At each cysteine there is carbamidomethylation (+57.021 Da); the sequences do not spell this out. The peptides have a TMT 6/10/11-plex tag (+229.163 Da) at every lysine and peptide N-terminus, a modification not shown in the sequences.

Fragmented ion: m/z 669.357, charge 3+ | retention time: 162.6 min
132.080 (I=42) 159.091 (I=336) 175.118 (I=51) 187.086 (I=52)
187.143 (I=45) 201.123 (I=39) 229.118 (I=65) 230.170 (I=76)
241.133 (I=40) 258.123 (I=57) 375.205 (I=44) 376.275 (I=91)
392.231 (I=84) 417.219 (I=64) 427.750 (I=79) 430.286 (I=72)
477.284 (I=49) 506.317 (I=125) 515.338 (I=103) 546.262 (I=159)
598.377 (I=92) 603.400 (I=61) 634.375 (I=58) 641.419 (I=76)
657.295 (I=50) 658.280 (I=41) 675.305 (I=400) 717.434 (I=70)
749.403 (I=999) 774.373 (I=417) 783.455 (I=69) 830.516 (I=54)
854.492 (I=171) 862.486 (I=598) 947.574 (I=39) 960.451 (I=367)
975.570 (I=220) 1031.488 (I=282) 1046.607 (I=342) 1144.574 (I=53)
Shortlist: {"YLQDLLAWVEENQR": "very high"}
Chemical formula: C88[13C]4H141N22[15N]O27
Theoretical neutral mass: 2005.0472 Da
Intensity explained: 79%
Bonds covered: 11 of 13
Protein's organism: Felis catus
Order not fixed by the main ion series: Y1-L2, N12-Q13
Assignments:
132.080 (I=42)[unknown] 159.091 (I=336)[imm W] 175.118 (I=51)[y1] 187.086 (I=52)[unknown]
187.143 (I=45)[unknown] 201.123 (I=39)[int DL-CO] 229.118 (I=65)[int DL] 230.170 (I=76)[whole tag]
241.133 (I=40)[unknown] 258.123 (I=57)[int AW] 375.205 (I=44)[unknown] 376.275 (I=91)[unknown]
392.231 (I=84)[unknown] 417.219 (I=64)[y3] 427.750 (I=79)[unknown] 430.286 (I=72)[unknown]
477.284 (I=49)[unknown] 506.317 (I=125)[b2] 515.338 (I=103)[unknown] 546.262 (I=159)[y4]
598.377 (I=92)[unknown] 603.400 (I=61)[unknown] 634.375 (I=58)[b3] 641.419 (I=76)[unknown]
657.295 (I=50)[y5-H2O] 658.280 (I=41)[y5-NH3] 675.305 (I=400)[y5] 717.434 (I=70)[unknown]
749.403 (I=999)[b4] 774.373 (I=417)[y6] 783.455 (I=69)[unknown] 830.516 (I=54)[unknown]
854.492 (I=171)[unknown] 862.486 (I=598)[b5] 947.574 (I=39)[a6] 960.451 (I=367)[y7]
975.570 (I=220)[b6] 1031.488 (I=282)[y8] 1046.607 (I=342)[b7] 1144.574 (I=53)[y9]

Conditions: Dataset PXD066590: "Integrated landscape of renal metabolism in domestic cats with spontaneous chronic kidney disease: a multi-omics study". Taxonomy: Felis catus. Experimental condition: material: kidney medulla. Protein cleavage by trypsin. For these measurements the instrument was Orbitrap Fusion Lumos.